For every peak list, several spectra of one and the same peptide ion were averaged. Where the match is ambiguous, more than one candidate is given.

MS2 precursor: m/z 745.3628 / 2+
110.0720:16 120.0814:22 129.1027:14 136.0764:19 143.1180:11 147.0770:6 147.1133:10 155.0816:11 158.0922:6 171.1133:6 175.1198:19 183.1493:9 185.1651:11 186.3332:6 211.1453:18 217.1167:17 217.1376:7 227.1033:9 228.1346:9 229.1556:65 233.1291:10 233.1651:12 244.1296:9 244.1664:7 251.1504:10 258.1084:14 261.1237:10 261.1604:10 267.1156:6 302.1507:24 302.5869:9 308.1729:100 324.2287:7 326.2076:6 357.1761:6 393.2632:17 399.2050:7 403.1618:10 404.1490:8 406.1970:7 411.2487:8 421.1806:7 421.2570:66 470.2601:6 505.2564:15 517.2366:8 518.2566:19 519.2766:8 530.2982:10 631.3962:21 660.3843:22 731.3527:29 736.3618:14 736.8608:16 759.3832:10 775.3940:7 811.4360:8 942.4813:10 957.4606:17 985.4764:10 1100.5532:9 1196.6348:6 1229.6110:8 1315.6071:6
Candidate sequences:
  Q[-17.0265]FSGISRPESWGR (fairly confident, 90%)
Modified residues: cyclisation to pyroglutamate on Q1
Monoisotopic mass: 1488.7110 Da
Matched intensity: 20%
Protein match: Phosphoglycerol transferase I (mdoB, P39401)
Protein positions: 642-654
Order taken from the database: Q1-G4, I5-R7, P8-E9, S10-G12
Marked peaks:
- y6, 731.3527
- imm. F, 120.0814
- y1, 175.1198
- y8-NH3, 957.4606
- prec-NH3++, 736.8608
- y4, 505.2564
- prec-H2O++, 736.3618
- b9, 985.4764
- b4, 403.1618
- b7, 759.3832
- y6-H2O++, 357.1761
- b12, 1315.6071
- y1-NH3, 158.0922

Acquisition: Sample species: Escherichia coli. MS/MS fragmentation: HCD.